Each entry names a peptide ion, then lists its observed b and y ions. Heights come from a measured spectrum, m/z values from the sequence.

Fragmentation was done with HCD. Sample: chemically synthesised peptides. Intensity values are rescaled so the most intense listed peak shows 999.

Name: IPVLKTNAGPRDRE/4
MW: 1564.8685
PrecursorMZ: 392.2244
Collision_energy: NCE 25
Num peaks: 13
211.144 20 b2
304.162 20 y2
310.213 30 b3
381.867 30 y10³⁺
400.704 20 y7²⁺
419.562 140 y11³⁺
452.585 230 y12³⁺
457.726 30 y8²⁺
484.935 999 y13³⁺
508.249 130 y9²⁺
572.297 170 y10²⁺
628.839 310 y11²⁺
678.373 60 y12²⁺

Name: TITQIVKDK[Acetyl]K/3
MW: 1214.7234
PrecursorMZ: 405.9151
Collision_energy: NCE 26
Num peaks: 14
147.113 70 y1
215.139 220 b2
330.208 20 y5²⁺
386.750 60 y6²⁺
432.245 10 y3
444.245 30 b4
450.779 70 y7²⁺
501.303 999 y8²⁺
557.329 20 b5
557.845 100 y9²⁺
560.340 280 y4
659.409 410 y5
772.493 619 y6
900.551 40 y7

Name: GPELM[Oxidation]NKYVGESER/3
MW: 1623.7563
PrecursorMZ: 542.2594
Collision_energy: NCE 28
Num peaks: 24
155.081 70 b2
175.119 40 y1
284.124 110 b3
304.162 20 y2
338.667 20 y6²⁺
391.194 100 y3
393.694 20 b7²⁺
397.208 40 b4
475.226 40 b8²⁺
520.236 80 y4
524.760 20 b9²⁺
541.267 60 y9²⁺
544.244 80 b5
577.258 999 y5
614.785 80 y10²⁺
671.327 60 y11²⁺
676.326 340 y6
735.848 20 y12²⁺
784.375 20 y13²⁺
786.381 60 b7
839.389 90 y7
949.445 110 b8
1048.513 10 b9
1081.527 20 y9

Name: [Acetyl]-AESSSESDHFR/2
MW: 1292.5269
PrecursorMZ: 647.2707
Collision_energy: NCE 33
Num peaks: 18
175.119 490 y1
243.098 899 b2
322.187 320 y2
330.130 220 b3
331.156 80 y5²⁺
395.678 50 y6²⁺
439.194 230 y7²⁺
459.246 959 y3
482.710 340 y8²⁺
526.226 350 y9²⁺
574.273 240 y4
590.747 160 y10²⁺
661.305 769 y5
790.348 509 y6
877.380 999 y7
964.412 889 y8
1051.444 739 y9
1180.487 90 y10